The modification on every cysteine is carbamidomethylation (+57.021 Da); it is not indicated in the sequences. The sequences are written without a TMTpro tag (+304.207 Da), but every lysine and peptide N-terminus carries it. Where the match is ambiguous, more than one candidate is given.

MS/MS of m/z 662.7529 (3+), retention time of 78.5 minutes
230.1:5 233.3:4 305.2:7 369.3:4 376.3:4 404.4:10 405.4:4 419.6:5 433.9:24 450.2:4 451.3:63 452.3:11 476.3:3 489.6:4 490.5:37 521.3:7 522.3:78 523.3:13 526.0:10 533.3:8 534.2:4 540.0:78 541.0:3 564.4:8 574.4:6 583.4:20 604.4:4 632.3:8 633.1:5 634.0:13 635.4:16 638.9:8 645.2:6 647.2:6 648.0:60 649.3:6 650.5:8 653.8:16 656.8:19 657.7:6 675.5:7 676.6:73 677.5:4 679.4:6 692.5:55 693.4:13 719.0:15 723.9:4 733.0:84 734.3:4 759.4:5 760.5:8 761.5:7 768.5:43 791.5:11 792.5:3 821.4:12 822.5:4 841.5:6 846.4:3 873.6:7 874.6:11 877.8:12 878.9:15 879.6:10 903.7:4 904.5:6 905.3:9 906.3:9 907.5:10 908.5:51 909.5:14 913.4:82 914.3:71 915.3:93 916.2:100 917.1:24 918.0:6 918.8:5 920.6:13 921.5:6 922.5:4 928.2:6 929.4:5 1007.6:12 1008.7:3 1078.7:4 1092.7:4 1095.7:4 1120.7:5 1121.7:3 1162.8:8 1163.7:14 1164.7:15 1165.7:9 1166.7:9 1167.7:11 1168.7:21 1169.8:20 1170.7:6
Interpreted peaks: {"b8²⁺": 733.0, "y2": 522.3, "b4²⁺": 540.0, "b7²⁺": 676.6, "y1": 451.3, "b6²⁺": 648.0, "y4": 692.5, "y6": 908.5, "b9²⁺": 768.5, "b3²⁺": 490.5, "b2²⁺": 433.9, "b5²⁺": 583.4, "parent-H2O³⁺": 656.8, "y3": 635.4, "y6 iso1": 909.5, "y2 iso1": 523.3, "y4 iso1": 693.4, "y7": 1007.6, "y5": 821.4, "y1 iso1": 452.3, "y8": 1120.7, "y5 iso1": 822.5, "b4": 1078.7, "y8 iso1": 1121.7, "y7 iso1": 1008.7}
Candidate: KELVSEGIAK
How sure: confident, 99%
Molecular formula: C71[13C]21H159N15[15N]6O25
Calculated mass: 1985.2343 Da
Precursor mass error: +1.3 ppm
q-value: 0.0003
Taxon: Rattus norvegicus
Stretches of unproven order: K1-E2

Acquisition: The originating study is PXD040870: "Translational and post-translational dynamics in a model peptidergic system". The specimen is from Rattus norvegicus. Recorded for this sample: strain: Sprague Dawley; material: supraoptic nucleus (neuronal cell bodies); group: treatments mixed within TMT plex: control and 48 h water deprivation; fraction: 13. Protease used: trypsin. Acquisition: CID on Orbitrap Fusion Lumos. MS2 resolution: low (0.5 m/z tolerance).